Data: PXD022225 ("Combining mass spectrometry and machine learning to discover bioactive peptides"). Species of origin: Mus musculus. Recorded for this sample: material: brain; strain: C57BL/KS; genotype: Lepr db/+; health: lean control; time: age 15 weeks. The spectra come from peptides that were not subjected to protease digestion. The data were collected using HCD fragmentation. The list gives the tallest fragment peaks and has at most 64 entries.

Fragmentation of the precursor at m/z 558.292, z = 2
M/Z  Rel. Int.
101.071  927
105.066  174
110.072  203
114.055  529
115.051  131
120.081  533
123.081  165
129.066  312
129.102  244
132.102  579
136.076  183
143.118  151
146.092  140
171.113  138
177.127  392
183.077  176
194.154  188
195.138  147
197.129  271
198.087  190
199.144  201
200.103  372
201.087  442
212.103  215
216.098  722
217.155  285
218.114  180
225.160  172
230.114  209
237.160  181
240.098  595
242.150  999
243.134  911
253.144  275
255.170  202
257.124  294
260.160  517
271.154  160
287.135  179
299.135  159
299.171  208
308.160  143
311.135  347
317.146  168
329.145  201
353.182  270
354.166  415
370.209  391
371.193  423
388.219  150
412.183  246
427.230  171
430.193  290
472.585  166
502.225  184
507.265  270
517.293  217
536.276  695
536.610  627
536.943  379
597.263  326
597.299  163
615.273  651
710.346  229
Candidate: [Acetyl]-ASQTQGIQQL, almost certain
PTMs: acetylation on the N-terminus
Elemental formula: C46H78N14O18
Matched intensity: 45%
Cleavages seen: 8 of 9
Protein's organism: Mus musculus
Measured neutral mass: 1114.569 Da
Fragment ions: y1 (132.102) | y2 (260.160) | y3 (388.219) | b1 (114.055) | b2 (201.087) | b3 (329.145) | b4 (430.193) | b6 (615.273) | y2-H2O (242.150) | y2-NH3 (243.134) | y3-H2O (370.209) | y3-NH3 (371.193) | b2-H2O (183.077) | b3-H2O (311.135) | b4-H2O (412.183) | b6-H2O (597.263) | b7-H2O (710.346) | int TQG (287.135) | int SQT-H2O (299.135) | int QGI (299.171) | int SQT (317.146) | int QGIQ (427.230) | Q immonium (101.071)